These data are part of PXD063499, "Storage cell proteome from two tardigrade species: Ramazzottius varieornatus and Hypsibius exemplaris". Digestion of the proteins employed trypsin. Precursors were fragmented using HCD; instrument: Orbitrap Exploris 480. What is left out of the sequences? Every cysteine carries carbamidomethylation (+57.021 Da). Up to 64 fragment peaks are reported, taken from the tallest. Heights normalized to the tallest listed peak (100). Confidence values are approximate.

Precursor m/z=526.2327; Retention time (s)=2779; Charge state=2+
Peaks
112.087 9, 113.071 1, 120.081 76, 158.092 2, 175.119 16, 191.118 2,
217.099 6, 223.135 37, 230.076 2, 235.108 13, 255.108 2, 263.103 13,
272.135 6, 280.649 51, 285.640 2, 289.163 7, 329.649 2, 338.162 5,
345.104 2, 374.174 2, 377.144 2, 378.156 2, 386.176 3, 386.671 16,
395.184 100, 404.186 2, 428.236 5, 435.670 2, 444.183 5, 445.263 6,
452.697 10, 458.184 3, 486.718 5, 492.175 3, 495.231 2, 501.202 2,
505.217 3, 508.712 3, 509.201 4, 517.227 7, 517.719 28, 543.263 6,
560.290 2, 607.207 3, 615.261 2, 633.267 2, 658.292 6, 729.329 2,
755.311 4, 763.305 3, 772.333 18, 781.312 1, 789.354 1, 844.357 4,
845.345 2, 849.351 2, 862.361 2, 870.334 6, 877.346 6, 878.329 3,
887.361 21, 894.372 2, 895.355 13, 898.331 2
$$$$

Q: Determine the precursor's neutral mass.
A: 1050.451 Da = 2 × (m/z − 1.00728).

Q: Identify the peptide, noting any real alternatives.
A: FDNDDRNR [almost certain, 99%]

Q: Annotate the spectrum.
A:
112.087,imm. R-NH3
120.081,imm. F
158.092,y1-NH3
175.119,y1
230.076,int. DN
235.108,a2
263.103,b2
272.135,y2-NH3
280.649,y4++
289.163,y2
329.649,y5-NH3++
338.162,y5++
345.104,int. DND
377.144,b3
386.176,y6-H2O++
386.671,y6-NH3++
395.184,y6++
428.236,y3-NH3
444.183,y7-NH3++
445.263,y3
452.697,y7++
492.175,b4
501.202,int. NDDR
517.227,parent-H2O++
517.719,parent-NH3++
543.263,y4-NH3
560.290,y4
658.292,y5-NH3
763.305,b6
772.333,y6-NH3
789.354,y6
849.351,a7
877.346,b7
887.361,y7-NH3

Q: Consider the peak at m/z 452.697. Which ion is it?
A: For m/z 452.697, the assignment is y7++: the last 7 residues (DNDDRNR), charge 2+.

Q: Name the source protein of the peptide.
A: Uncharacterized protein (RvY_16785-1, A0A1D1VZR5, Ramazzottius varieornatus), residues 25 to 32.

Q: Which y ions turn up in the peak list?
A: y1, y2, y3, y4, y5, y6 and y7.

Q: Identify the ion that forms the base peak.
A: Assignment for m/z 395.184: y6++, i.e. the last 6 residues (NDDRNR), charge 2+.